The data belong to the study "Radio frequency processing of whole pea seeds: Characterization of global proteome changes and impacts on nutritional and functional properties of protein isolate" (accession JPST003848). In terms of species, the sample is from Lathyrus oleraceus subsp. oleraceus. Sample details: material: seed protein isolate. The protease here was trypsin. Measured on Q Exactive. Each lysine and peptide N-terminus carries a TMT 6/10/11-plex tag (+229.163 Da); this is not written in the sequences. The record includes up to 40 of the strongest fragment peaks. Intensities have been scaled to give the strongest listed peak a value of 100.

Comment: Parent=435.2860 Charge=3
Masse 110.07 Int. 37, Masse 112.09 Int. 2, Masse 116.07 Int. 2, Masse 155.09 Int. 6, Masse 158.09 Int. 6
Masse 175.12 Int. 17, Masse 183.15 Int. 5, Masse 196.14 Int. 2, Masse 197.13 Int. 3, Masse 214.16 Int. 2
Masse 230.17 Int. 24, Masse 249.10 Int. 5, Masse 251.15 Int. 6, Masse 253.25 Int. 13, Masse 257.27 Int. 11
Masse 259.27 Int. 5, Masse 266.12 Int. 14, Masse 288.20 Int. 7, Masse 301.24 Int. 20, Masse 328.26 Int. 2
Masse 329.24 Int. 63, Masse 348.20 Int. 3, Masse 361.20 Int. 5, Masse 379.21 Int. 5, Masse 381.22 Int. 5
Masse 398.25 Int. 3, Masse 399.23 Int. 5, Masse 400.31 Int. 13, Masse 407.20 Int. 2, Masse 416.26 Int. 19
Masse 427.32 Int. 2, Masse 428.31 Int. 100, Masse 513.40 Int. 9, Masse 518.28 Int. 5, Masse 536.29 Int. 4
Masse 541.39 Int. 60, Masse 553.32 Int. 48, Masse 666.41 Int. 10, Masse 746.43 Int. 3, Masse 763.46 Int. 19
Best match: VVIPLHQLR
Reliability: near certain, 99%
Other possibilities: none found
Molecular formula: C58[13C]4H107N16[15N]O13; Error: +1.8 ppm; Intensity explained: 87%; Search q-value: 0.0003; Protein: Cleavage polyadenylation factor subunit fip1 (KIW84_051560, A0A9D4WMP9); Location: 202-210; Organism: Pisum sativum; Observed mass: 1302.836 Da; Order taken from the database: none
Assigned peaks:
* 110.07 = imm. H
* 112.09 = imm. R-NH3
* 158.09 = y(1)-NH3
* 175.12 = y(1)
* 230.17 = tag ion
* 251.15 = int LH
* 266.12 = int HQ
* 288.20 = y(2)
* 301.24 = a(1)
* 329.24 = b(1)
* 348.20 = int PLH
* 379.21 = int LHQ
* 398.25 = y(3)-H2O
* 399.23 = y(3)-NH3
* 400.31 = a(2)
* 416.26 = y(3)
* 428.31 = b(2)
* 513.40 = a(3)
* 536.29 = y(4)-NH3
* 541.39 = b(3)
* 553.32 = y(4)
* 666.41 = y(5)
* 746.43 = y(6)-NH3
* 763.46 = y(6)